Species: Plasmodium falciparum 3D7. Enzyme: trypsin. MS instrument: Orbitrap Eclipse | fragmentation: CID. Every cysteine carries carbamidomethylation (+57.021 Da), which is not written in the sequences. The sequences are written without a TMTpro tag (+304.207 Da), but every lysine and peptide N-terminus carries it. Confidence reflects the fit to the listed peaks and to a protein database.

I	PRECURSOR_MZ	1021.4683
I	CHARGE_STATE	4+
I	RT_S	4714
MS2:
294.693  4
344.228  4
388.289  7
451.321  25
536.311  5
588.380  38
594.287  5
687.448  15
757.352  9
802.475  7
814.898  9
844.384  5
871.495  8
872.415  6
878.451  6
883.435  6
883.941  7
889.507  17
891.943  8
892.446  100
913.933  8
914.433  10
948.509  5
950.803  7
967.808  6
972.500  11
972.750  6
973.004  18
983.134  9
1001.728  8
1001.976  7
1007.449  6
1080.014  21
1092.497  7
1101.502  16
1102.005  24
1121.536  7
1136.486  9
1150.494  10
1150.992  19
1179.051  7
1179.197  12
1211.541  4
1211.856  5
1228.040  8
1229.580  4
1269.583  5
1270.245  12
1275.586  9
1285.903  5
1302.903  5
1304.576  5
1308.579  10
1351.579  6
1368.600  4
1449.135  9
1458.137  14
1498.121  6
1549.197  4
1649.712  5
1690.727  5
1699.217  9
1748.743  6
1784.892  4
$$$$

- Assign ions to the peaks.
  451.321: y1 +K | 588.380: y2 +H | 294.693: y2++ | 687.448: y3 +V | 344.228: y3++ | 802.475: y4 +D | 889.507: y5 +S | 814.898: y11++ | 872.415: y12++ +D | 1150.494: y16++ | 983.134: y19+++ +TNK | 594.287: b2 +CE | 757.352: b3 +Y | 844.384: b4 +S | 1007.449: b5 +Y | 1136.486: b6 +E | 1351.579: b8 +TN | 892.446: b9++ +K | 1080.014: b12++ +PYD | 1228.040: b14++ +T[Phospho]D | 871.495: y5-H2O | 536.311: y7-H2O++ | 913.933: y13-H3PO4++ | 1101.502: y16-H3PO4++ | 883.435: b9-H2O++ | 883.941: b9-NH3++ | 1121.536: b13-H3PO4++ | 1179.051: b14-H3PO4++ | 1229.580: b15-H3PO4++ | 1649.712: b22-H3PO4++ | 914.433: y13-H3PO4++ 13C | 1102.005: y16-H3PO4++ 13C | 1150.992: y16++ 13C

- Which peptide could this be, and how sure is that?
  CEYSYETNKPYDT[Phospho]DTCYDTVSDVHK
Estimated probability: 0.98
Next best: -

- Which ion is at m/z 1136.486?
  Ion: b6. m/z: 1136.486. Corresponds to the first 6 residues (CEYSYE), charge 1+.